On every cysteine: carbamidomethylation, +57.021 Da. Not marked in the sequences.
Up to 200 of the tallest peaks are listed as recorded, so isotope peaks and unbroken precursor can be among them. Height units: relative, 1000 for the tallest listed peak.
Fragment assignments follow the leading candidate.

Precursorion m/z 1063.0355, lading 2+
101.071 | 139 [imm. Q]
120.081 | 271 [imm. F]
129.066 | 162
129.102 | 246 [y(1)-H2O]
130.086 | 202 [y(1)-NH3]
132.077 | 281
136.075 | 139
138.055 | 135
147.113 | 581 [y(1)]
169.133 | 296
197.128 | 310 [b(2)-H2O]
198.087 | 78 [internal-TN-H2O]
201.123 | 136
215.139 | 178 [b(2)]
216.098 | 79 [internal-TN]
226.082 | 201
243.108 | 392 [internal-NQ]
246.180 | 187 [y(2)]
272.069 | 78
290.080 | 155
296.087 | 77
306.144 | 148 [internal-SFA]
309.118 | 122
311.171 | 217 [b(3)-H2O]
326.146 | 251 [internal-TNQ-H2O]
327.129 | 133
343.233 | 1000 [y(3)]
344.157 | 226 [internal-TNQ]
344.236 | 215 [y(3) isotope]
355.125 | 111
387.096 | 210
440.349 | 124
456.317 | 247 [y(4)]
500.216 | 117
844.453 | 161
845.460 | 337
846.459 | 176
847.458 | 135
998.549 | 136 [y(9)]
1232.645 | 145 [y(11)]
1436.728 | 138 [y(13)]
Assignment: LTNQTMGFSFAVEQDIPVK, high, 90%
Calculated monoisotopic mass: 2124.0561 Da
Mass error: +0.1 ppm
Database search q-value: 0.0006
Precursor neutral mass: 2124.056 Da
Order taken from the database: L1-T2, N3-M6, G7-F8, S9-F10, A11-D15

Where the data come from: The sample comes from Rattus norvegicus. Sample details: method: nanoLC-MS/MS, data-dependent acquisition, label-free. Digest: trypsin.